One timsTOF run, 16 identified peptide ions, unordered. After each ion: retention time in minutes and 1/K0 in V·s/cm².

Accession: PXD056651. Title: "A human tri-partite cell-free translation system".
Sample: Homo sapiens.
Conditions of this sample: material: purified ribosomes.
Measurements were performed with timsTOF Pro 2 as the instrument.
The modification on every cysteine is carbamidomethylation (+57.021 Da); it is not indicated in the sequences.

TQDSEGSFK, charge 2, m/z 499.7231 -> 1/K0 0.809, RT 11.8 min
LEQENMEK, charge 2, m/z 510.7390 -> 1/K0 0.825, RT 13.1 min
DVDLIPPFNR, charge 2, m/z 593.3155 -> 1/K0 0.865, RT 86.1 min
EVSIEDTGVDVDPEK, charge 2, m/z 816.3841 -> 1/K0 1.038, RT 59.6 min
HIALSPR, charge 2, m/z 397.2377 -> 1/K0 0.792, RT 19.5 min
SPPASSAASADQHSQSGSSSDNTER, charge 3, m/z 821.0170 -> 1/K0 0.915, RT 10.9 min
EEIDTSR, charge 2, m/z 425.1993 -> 1/K0 0.777, RT 11.7 min
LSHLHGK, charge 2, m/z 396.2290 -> 1/K0 0.753, RT 5.0 min
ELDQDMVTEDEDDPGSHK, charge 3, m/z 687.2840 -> 1/K0 0.892, RT 37.7 min
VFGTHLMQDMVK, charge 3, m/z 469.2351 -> 1/K0 0.790, RT 62.9 min
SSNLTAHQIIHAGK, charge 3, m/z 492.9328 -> 1/K0 0.774, RT 23.9 min
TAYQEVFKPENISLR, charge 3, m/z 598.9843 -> 1/K0 0.863, RT 67.4 min
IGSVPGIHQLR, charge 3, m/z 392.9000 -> 1/K0 0.733, RT 42.9 min
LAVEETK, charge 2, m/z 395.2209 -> 1/K0 0.752, RT 16.9 min
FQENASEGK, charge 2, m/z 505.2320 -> 1/K0 0.859, RT 10.7 min
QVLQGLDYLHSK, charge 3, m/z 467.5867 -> 1/K0 0.777, RT 58.1 min